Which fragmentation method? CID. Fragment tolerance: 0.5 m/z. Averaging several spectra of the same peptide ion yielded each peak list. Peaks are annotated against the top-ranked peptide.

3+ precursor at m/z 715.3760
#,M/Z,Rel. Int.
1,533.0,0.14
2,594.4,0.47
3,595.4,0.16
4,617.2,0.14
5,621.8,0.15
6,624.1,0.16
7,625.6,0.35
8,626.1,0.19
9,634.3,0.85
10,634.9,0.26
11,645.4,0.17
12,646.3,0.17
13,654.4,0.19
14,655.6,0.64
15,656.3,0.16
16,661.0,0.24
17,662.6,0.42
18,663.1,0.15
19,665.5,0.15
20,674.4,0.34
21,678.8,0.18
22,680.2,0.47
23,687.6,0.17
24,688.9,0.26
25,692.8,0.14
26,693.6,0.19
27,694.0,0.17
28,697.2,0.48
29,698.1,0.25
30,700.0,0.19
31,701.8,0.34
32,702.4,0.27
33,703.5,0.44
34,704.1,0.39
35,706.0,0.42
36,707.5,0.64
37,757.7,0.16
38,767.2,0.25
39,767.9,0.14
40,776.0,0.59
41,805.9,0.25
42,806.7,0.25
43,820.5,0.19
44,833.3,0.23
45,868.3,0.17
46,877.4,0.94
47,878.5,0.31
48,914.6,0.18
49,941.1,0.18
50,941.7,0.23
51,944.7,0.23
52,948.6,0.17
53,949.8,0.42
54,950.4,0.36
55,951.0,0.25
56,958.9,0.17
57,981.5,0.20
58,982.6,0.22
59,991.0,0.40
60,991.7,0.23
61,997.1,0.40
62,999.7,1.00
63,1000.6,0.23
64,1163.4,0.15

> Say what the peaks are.
y5+ = 594.4, y6+ = 707.5, y7+ = 820.5, y8+ = 877.4, y9+ = 948.6, y13++ = 674.4, b9+ = 981.5, b12++ = 634.3, b13++ = 663.1, b15++ = 776.0, b16++ = 833.3, b17++ = 914.6, b18++ = 950.4, b19++ = 999.7, y5+ iso1 = 595.4, y8+ iso1 = 878.5

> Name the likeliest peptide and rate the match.
- PHVDSFNALTNAGLLNYAVK (99%)

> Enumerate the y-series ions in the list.
y5, y6, y7, y8, y9 and y13.

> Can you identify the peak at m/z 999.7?
Assignment for m/z 999.7: b19++, i.e. the first 19 residues (PHVDSFNALTNAGLLNYAV), charge 2+.

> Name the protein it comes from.
Probable DNA-directed RNA polymerase I subunit RPA2 (rpa2, Q9P7X8), residues 31 to 50.